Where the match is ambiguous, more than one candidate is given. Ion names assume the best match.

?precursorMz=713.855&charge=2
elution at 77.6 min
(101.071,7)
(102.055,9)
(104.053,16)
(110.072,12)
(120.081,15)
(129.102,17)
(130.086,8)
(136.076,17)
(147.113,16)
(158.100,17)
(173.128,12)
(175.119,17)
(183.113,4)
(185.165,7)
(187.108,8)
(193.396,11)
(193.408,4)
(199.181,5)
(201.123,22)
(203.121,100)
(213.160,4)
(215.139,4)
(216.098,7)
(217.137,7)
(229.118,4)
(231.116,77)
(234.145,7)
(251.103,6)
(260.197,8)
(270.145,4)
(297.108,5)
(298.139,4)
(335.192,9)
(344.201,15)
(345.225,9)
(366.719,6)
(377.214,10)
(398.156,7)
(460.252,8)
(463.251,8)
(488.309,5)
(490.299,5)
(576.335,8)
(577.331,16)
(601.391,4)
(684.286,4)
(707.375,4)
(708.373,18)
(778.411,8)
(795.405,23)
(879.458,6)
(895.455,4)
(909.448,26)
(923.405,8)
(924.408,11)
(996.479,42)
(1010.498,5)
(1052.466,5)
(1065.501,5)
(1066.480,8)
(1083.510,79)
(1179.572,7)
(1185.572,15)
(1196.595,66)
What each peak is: a2 at 203.121 | y10 at 1083.510 | b2 at 231.116 | y11 at 1196.595 | y9 at 996.479 | y8 at 909.448 | y7 at 795.405 | internal LS at 201.123 | y6 at 708.373 | y1 at 175.119 | Imm-M at 104.053 | y5 at 577.331 | b3 at 344.201 | internal LS-28 at 173.128 | y3 at 377.214 | y10-17 at 1066.480 | y11-17 at 1179.572 | internal VL-28 at 185.165 | y10-18 at 1065.501 | y4 at 490.299 | internal VL at 213.160 | internal LS-18 at 183.113 | internal LT at 215.139
Peptide: MVLSSNSMSLTTR (confident)
PTMs: none; Monoisotopic mass: 1425.6956 Da; Share of listed intensity explained: 64%; Bonds covered: 10 of 12; Protein match: LIM domain only protein 7 (LMO7, Q8WWI1); Protein's organism: Homo sapiens; Order taken from the database: M1-V2

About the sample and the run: Sample organism: Homo sapiens. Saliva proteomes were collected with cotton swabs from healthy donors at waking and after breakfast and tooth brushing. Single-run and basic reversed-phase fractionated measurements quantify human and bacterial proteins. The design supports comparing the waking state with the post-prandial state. Sample conditions: material: saliva; clinical group: healthy; fraction: 8. Frag. method: HCD.